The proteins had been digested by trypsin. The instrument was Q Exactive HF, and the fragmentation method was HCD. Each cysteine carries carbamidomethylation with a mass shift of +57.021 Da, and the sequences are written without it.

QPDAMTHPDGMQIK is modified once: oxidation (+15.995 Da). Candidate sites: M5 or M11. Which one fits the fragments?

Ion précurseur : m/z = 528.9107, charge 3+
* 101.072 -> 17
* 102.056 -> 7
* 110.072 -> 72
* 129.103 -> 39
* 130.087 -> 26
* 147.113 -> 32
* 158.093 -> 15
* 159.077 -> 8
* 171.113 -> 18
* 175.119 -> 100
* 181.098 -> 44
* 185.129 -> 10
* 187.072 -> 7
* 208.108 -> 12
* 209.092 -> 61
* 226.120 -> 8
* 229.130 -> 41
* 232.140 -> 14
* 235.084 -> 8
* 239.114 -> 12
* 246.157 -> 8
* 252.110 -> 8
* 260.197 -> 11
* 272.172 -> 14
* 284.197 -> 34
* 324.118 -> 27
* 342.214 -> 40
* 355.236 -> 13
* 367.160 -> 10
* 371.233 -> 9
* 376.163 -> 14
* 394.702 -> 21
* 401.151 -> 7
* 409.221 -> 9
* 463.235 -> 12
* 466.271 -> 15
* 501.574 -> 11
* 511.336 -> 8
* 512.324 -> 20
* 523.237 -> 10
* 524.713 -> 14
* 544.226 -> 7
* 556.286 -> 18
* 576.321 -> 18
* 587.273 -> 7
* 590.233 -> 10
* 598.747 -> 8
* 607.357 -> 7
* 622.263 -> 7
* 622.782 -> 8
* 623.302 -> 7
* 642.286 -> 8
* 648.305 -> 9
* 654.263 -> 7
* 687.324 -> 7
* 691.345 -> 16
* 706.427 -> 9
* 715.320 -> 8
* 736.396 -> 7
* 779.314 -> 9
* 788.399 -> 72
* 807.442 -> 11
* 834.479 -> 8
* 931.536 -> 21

QPDAM(+15.99)THPDGMQIK, with M5 as the site. M5 accounts for y(7)(2+) at 394.702, y(5) at 576.321 and y(7) at 788.399, which M11 cannot do.

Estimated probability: 99%
Fragment ions:
- a(1), 101.072
- Imm-H, 110.072
- y(1)-H2O, 129.103
- y(1)-NH3, 130.087
- y(1), 147.113
- int. DA-CO, 159.077
- int. DA, 187.072
- b(2)-H2O, 208.108
- b(2)-NH3, 209.092
- b(2), 226.120
- int. TH, 239.114
- y(2), 260.197
- b(3)-NH3, 324.118
- y(3)-NH3, 371.233
- y(7)(2+), 394.702
- int. PDGM, 401.151
- y(8)(2+), 463.235
- parent-NH3(3+), 523.237
- b(10)-H2O(2+), 524.713
- y(5), 576.321
- y(10)(2+), 587.273
- b(11)-H2O(2+), 590.233
- b(12)-H2O(2+), 654.263
- y(6), 691.345
- b(7)-H2O, 779.314
- y(7), 788.399